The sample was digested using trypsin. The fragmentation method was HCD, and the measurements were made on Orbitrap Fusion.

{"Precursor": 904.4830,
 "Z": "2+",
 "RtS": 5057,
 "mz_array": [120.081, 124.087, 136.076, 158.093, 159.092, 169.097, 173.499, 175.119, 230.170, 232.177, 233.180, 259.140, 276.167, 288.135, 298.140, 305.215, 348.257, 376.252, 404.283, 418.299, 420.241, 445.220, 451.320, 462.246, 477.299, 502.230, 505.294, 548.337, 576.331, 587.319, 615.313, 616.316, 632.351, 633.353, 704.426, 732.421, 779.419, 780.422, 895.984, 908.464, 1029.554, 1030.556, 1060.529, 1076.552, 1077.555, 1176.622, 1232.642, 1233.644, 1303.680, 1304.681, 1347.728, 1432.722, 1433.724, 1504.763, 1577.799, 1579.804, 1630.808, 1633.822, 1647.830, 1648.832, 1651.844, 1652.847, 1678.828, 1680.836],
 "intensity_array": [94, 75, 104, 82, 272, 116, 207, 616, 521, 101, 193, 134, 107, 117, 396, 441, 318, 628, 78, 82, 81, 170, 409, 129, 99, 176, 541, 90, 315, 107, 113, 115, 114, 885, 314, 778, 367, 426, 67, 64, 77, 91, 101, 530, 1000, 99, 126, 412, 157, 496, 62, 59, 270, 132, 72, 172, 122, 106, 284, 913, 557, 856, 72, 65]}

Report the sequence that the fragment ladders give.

The precursor ion (m/z 904.4830, charge 2+) has a neutral mass of 1806.951 Da.

y ladder, read from the C-terminal end, beginning with water plus a proton (19.018):
y1 175.119: +156.101 = R
y2 276.167: +101.048 = T
y3 462.246: +186.079 = W
y5 632.351: +170.105 = perhaps A + V, or G + L/I (order unknown)
y6 779.419: +147.068 = F
y7 908.464: +129.045 = E
y9 1076.552: +168.088 = perhaps A + P (order unknown)
y(n) 1232.642: +156.090 = perhaps R, or G + V (order unknown)
y(n) 1303.680: +71.038 = A
y(n) 1432.722: +129.042 = E
How far from the last y ion to MH+? 375.24 = A with the terminal +304.21

b fragments, read from the N-terminus, starting with one proton (1.007):
b1 376.252: +375.245 = A with the terminal +304.21
b2 505.294: +129.042 = E
b3 576.331: +71.037 = A
b4 633.353: +57.022 = G
b5 732.421: +99.068 = V
b(n) 1029.554: +297.133 = a stretch that the mass alone does not identify
b(n) 1176.622: +147.068 = F
b(n) 1233.644: +57.022 = G

Across the two ladders, b 1233.644 to the complement of y 462.246: 113.08 = L/I

From these steps alone: [TMTpro]-AEAGV[gap 168.088]EFGLWTR. Mass does not tell L from I, so L stands for either.

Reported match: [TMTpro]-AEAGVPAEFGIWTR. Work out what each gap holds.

- PA: calculated 168.090, observed 168.088
Whole peptide: calculated 1806.959 Da, measured 1806.951.

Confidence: confident
Fragment matches:
y(1): 175.12
y(2): 276.17
y(3): 462.25
y(5): 632.35
y(6): 779.42
y(7): 908.46
y(9): 1076.55
y(11): 1232.64
y(12): 1303.68
y(13): 1432.72
b(1): 376.25
b(2): 505.29
b(3): 576.33
b(4): 633.35
b(5): 732.42
b(8): 1029.55
b(9): 1176.62
b(10): 1233.64
y(1)-NH3: 158.09
y(2)-NH3: 259.14
y(3)-NH3: 445.22
a(1): 348.26
a(2): 477.30
a(3): 548.34
a(5): 704.43
internal-PA: 169.10
internal-WT: 288.14
internal-PAE: 298.14
internal-PAEFG: 502.23
internal-PAEFGI: 615.31
immonium F: 120.08
immonium W: 159.09
cleaved tag: 305.22
b(8) M+1: 1030.56